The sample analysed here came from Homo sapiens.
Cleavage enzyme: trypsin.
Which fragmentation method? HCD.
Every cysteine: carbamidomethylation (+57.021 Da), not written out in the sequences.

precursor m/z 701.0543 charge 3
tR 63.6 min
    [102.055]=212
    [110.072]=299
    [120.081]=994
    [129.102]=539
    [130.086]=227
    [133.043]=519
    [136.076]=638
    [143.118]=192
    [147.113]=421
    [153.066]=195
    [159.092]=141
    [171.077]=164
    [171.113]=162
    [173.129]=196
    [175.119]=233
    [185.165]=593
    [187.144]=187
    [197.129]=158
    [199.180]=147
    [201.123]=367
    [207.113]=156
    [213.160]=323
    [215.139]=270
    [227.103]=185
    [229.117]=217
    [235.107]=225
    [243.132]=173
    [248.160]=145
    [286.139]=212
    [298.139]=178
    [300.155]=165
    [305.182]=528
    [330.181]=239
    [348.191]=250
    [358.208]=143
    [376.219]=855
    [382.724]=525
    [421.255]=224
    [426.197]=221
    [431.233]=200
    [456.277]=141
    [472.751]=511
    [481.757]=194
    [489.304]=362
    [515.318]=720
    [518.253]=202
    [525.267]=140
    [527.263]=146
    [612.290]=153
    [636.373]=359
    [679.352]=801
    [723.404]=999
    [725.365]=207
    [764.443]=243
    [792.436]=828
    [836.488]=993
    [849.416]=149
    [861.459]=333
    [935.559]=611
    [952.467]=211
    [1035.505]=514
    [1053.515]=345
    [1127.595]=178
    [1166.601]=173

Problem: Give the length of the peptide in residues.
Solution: 21 residues.

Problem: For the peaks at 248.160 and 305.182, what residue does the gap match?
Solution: Difference 57.022, in line with glycine (G) (residue mass 57.021).

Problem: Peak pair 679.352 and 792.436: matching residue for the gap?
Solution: Taking the difference yields 113.084, in agreement with leucine or isoleucine (L/I), residue mass 113.084.

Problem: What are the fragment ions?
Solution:
147.11 y1 +K
248.16 y2 +T
305.18 y3 +G
376.22 y4 +A
489.30 y5 +I
636.37 y6 +F
723.40 y7 +S
836.49 y8 +L
935.56 y9 +V
171.11 b2 +IG
421.26 b4 +LH
679.35 b8
792.44 b9 +L
952.47 b10 +C
1053.52 b11 +T
527.26 b11 2+
1166.60 b12 +L
129.10 y1-H2O
130.09 y1-NH3
358.21 y4-H2O
1035.51 b11-H2O
518.25 b11-H2O 2+
143.12 a2
764.44 a9
173.13 internal-LS-CO
185.17 internal-LV-CO
187.14 internal-TL-CO
197.13 internal-TL-H2O
201.12 internal-LS
207.11 internal-SF-CO
213.16 internal-LV
215.14 internal-TL
235.11 internal-SF
330.18 internal-LSF-H2O
348.19 internal-LSF
110.07 imm(H)
120.08 imm(F)
133.04 imm(C(cam))

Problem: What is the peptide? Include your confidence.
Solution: IGLHGSGGLCTLVLSFIAGTK [0.99]

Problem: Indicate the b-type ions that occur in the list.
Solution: b2, b4, b8, b9, b10, b11 and b12.

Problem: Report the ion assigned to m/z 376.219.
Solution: m/z 376.219 = y4; the last 4 residues (AGTK), charge 1+.